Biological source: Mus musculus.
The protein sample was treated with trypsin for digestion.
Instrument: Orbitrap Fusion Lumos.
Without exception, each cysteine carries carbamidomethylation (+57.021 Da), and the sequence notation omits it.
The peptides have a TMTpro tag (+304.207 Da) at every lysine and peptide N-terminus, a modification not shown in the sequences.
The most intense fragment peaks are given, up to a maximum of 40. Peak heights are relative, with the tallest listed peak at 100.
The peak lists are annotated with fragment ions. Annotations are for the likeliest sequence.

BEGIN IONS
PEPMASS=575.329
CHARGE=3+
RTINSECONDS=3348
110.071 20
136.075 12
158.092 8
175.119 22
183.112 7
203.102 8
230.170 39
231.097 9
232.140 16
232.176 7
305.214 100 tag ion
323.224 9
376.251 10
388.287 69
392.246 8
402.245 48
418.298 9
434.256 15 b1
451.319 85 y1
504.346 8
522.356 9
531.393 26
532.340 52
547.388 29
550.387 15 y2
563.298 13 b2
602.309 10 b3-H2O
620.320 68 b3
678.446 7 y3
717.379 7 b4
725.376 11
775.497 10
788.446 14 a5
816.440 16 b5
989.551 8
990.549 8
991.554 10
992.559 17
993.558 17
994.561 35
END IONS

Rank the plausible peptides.
EEGPVTEQVK (0.99)

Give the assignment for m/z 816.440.
The peak at m/z 816.440 is b5: the first 5 residues (EEGPV), charge 1+.

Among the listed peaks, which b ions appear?
b1, b2, b3, b4 and b5.

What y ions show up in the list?
y1, y2 and y3.

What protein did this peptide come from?
Ataxin-2-like protein (Atxn2l, Q7TQH0), residues 649 to 658.